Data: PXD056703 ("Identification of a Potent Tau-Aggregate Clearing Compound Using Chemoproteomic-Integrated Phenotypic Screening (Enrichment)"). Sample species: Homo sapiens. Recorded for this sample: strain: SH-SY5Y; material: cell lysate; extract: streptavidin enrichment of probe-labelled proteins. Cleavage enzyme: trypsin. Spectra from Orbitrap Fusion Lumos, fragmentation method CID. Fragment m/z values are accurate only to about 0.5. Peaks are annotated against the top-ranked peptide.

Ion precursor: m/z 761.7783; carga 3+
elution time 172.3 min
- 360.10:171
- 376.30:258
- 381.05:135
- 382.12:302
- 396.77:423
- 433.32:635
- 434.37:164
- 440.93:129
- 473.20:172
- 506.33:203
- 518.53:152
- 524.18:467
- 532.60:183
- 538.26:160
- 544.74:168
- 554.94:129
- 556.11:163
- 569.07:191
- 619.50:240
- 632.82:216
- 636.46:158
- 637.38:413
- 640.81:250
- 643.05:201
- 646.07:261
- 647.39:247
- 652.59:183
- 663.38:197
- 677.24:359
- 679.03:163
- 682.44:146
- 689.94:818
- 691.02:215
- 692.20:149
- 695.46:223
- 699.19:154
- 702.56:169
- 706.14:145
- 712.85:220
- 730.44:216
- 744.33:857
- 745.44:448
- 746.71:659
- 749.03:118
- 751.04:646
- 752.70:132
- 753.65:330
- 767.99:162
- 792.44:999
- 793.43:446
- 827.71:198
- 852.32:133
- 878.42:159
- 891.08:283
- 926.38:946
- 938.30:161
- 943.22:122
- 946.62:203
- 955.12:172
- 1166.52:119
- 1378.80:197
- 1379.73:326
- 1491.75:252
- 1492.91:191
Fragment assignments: 376.30: y1 | 433.32: y2 | 695.46: y4 | 792.44: y5 | 396.77: y5²⁺ | 730.44: y11²⁺ | 677.24: b6 | 1166.52: b10 | 640.81: b11²⁺ | 1378.80: b12 | 689.94: b12²⁺ | 1491.75: b13 | 746.71: b13²⁺ | 926.38: b16²⁺ | 360.10: b3-H2O | 434.37: y2 isotope | 793.43: y5 isotope | 1492.91: b13 isotope
Candidate peptides: {"TYIGEIFTQILVLPYVGK[TMT6plex]": 0.99}
Elemental formula: C108[13C]4H176N21[15N]O28; Monoisotopic mass: 2282.3129 Da; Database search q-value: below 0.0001; Protein match: Serpin B6 (SERPINB6, P35237); Position in protein: 209-226; Taxon: Homo sapiens; Residues the ladder does not order: T1-I6, T8-I10, Y15-V16